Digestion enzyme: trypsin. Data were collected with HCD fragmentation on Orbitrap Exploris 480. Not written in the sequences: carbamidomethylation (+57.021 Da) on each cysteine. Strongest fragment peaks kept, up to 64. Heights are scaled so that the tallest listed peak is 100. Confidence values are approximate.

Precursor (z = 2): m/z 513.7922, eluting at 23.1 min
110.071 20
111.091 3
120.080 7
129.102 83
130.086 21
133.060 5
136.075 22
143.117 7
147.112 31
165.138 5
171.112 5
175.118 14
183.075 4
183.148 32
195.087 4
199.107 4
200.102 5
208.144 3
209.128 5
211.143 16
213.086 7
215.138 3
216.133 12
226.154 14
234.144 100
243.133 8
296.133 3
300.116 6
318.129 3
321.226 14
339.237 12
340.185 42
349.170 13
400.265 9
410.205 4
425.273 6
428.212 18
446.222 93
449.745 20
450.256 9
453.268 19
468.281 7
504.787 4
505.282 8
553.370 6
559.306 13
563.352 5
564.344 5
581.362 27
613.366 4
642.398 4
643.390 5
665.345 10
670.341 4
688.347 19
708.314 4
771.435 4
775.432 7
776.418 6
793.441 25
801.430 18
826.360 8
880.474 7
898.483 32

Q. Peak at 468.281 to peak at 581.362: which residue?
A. Observed difference: 113.081. Matching residue: leucine or isoleucine (L/I). Residue mass: 113.084.

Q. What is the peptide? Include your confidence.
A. KPIEIPN(+0.98)SK (99%)

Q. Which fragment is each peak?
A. 147.112 -> y1; 234.144 -> y2; 349.170 -> y3; 446.222 -> y4; 559.306 -> y5; 688.347 -> y6; 801.430 -> y7; 898.483 -> y8; 449.745 -> y8 2+; 226.154 -> b2; 339.237 -> b3; 468.281 -> b4; 581.362 -> b5; 793.441 -> b7; 880.474 -> b8; 129.102 -> y1-H2O; 130.086 -> y1-NH3; 216.133 -> y2-H2O; 428.212 -> y4-H2O; 670.341 -> y6-H2O; 208.144 -> b2-H2O; 209.128 -> b2-NH3; 321.226 -> b3-H2O; 563.352 -> b5-H2O; 775.432 -> b7-H2O; 776.418 -> b7-NH3; 553.370 -> a5; 504.787 -> precursor-H2O 2+; 505.282 -> precursor-NH3 2+; 183.148 -> internal PI-CO; 211.143 -> internal PI; 213.086 -> internal PN(+0.98); 215.138 -> internal IE-CO; 243.133 -> internal IE; 300.116 -> internal PN(+0.98)S; 340.185 -> internal PIE; 453.268 -> internal PIEI; 665.345 -> internal PIEIPN(+0.98)

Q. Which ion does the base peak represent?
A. m/z 234.144 is identified as y2, representing the last 2 residues (SK), charge 1+.

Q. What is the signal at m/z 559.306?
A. It is y5 at m/z 559.306: the last 5 residues (IPNSK), charge 1+.

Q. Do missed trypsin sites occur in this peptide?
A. It has none.